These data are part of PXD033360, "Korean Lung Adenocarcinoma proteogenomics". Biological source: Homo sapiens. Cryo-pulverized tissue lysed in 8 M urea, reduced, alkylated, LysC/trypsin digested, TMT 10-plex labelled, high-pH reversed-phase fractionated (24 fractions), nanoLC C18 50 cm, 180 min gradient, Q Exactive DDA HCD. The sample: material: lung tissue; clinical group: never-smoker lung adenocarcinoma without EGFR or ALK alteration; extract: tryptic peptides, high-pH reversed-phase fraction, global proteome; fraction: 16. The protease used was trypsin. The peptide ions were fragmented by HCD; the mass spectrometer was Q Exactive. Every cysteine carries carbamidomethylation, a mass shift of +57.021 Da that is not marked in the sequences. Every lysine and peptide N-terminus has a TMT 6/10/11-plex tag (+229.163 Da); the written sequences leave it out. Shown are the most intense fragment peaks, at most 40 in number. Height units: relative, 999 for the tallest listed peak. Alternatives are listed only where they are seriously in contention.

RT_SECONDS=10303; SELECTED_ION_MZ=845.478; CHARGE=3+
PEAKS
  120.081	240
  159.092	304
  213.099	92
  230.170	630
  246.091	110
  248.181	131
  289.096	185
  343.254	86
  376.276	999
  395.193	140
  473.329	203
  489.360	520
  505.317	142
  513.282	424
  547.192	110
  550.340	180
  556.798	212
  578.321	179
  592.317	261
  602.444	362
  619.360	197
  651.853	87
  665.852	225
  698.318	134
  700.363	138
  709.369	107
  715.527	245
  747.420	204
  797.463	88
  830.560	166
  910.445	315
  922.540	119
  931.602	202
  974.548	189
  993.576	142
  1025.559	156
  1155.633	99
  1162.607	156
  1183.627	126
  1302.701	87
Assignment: IRPEGQDSAFSWTDLLLK - 0.90
Modifications: only the fixed ones; Explained intensity: 69%; Backbone bonds with an ion: 12 of 17; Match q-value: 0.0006; Organism: Homo sapiens; Precursor neutral mass: 2533.412 Da; Termini: one end was not made by the enzyme; Stretches of unproven order: R2-D7
Annotated peaks:
ion	m/z
immonium F	120.081
immonium W	159.092
tag ion	230.170
b1	343.254
y1	376.276
y2	489.360
b7(2+)	513.282
y7-H2O(2+)	550.340
b8(2+)	556.798
b9(2+)	592.317
y3	602.444
b10(2+)	665.852
b11-H2O(2+)	700.363
b11(2+)	709.369
y4	715.527
y5	830.560
b14(2+)	910.445
y6	931.602
b7	1025.559
a9	1155.633
b9	1183.627